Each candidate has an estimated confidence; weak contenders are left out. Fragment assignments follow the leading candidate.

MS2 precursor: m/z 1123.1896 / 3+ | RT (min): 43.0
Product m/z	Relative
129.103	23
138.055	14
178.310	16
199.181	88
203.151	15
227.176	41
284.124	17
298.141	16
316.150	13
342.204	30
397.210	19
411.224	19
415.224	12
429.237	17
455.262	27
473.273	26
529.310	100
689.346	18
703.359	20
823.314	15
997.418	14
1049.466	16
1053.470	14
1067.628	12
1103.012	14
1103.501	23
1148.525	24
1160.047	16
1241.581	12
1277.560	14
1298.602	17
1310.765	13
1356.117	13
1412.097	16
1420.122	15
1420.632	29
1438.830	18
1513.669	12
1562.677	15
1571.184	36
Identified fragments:
  997.42 y19^2
  1103.50 y21^2
  1160.05 y22^2
  1241.58 y23^2
  1298.60 y24^2
  1356.12 y25^2
  1420.63 y26^2
  1513.67 y28^2
  1571.18 y29^2
  227.18 b2
  342.20 b3
  429.24 b4
  1049.47 b9
  129.10 y1-H2O
  1562.68 y29-NH3^2
  411.22 b4-H2O
  199.18 a2
  298.14 int(LDS-H2O)
  316.15 int(LDS)
  455.26 int(PGTAK)
Call: ILDSVEDNYIVLNKDDNEECGDICPGTAKGK (90%)
Mods: none
Chemical formula: C141H227N37O54S2
Calculated mass: 3366.5596 Da
Precursor error: -3.7 ppm
Cleavages seen: 10 of 30
Protein match: Insulin receptor (INSR, P06213)
Protein's organism: Homo sapiens
Neutral mass: 3366.547 Da

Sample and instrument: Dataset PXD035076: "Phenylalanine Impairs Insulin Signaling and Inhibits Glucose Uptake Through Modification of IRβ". The sample was prepared from Homo sapiens. Conditions of this sample: strain: HepG2; material: cells; genotype: ectopic expression of FLAG-tagged insulin receptor; extract: anti-FLAG immunoprecipitation of insulin receptor, on-bead trypsin digest. enzyme=trypsin. Tandem mass spectra were obtained on Orbitrap Fusion Lumos by means of HCD fragmentation.